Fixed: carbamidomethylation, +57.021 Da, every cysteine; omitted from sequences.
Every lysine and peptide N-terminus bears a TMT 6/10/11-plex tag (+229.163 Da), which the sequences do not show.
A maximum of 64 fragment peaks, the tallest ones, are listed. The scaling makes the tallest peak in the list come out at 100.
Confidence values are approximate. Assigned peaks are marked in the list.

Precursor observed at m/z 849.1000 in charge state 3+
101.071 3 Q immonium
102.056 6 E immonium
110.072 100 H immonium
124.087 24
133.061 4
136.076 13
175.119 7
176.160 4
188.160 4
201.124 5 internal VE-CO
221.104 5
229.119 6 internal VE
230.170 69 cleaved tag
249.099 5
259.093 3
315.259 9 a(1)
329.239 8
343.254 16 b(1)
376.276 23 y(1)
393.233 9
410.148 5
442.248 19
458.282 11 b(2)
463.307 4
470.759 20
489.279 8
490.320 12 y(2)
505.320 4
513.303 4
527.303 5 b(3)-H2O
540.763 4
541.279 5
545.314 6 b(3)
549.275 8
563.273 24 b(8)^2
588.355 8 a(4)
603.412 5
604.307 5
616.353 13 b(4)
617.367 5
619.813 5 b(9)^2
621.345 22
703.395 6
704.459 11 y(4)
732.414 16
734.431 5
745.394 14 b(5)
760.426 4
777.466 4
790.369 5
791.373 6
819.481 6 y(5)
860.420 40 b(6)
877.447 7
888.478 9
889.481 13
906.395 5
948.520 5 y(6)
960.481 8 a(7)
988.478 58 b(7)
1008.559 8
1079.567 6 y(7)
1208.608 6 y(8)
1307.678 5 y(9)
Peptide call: LDSAEDQHLVEMEDTLNK
Conf.: confident, 99%
Mods: only the fixed ones | Chemical formula: C102[13C]8H179N25[15N]2O39S | Matched intensity: 63% | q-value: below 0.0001 | Protein match: CAP-Gly domain-containing linker protein 1 (Clip1, Q922J3) | Species: Mus musculus | Precursor neutral mass: 2544.278 Da | Residues whose order the peaks leave open: T15-L16

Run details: Material from Mus musculus was analysed. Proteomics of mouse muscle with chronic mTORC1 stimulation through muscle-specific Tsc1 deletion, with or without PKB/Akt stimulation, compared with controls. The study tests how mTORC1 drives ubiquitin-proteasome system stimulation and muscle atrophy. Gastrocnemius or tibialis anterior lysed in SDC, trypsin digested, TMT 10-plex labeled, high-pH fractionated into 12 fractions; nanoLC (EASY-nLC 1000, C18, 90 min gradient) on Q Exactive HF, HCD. Experimental condition: material: skeletal muscle. The protease used was trypsin. Run on Q Exactive HF.